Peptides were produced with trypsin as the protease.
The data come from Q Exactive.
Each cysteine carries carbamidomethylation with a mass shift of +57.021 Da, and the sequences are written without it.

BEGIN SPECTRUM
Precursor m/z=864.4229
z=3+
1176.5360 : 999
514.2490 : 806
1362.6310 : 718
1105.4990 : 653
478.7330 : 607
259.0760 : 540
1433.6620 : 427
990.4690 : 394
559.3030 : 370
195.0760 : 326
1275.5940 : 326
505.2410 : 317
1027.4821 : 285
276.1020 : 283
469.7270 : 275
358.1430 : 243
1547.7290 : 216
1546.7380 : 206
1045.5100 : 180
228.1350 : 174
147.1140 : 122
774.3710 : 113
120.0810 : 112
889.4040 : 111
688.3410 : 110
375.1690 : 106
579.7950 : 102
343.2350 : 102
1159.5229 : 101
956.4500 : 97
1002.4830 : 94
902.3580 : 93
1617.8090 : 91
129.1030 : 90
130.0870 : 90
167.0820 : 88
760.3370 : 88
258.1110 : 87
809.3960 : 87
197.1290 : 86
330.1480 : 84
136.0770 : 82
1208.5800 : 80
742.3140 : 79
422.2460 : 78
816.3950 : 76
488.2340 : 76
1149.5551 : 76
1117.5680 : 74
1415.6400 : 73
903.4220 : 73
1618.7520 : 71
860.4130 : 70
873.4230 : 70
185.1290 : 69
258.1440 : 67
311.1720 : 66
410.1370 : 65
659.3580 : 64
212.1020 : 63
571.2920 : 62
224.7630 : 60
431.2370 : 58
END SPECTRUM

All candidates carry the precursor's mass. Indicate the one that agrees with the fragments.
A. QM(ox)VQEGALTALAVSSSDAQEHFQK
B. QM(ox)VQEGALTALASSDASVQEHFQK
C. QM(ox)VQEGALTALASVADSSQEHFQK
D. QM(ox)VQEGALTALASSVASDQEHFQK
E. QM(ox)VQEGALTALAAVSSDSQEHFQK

Answer C: QM(ox)VQEGALTALASVADSSQEHFQK.

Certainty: 0.99
Ions assigned:
147.1140: y1
422.2460: y3
559.3030: y4
688.3410: y5
816.3950: y6
903.4220: y7
990.4690: y8
1105.4990: y9
1176.5360: y10
1275.5940: y11
1362.6310: y12
1433.6620: y13
1546.7380: y14
1617.8090: y15
809.3960: y15²⁺
276.1020: b2
375.1690: b3
760.3370: b7
873.4230: b8
1045.5100: b10
129.1030: y1-H2O
130.0870: y1-NH3
258.1440: y2-NH3
1159.5229: y10-NH3
1415.6400: y13-H2O
1149.5551: y22-H2O²⁺
212.1020: b2-CH4SO
259.0760: b2-NH3
311.1720: b3-CH4SO
358.1430: b3-NH3
742.3140: b7-H2O
956.4500: b9-H2O
1027.4821: b10-H2O
185.1290: internal-AL
228.1350: internal-VQ
258.1110: internal-QE
120.0810: immonium F
1547.7290: y14 isotope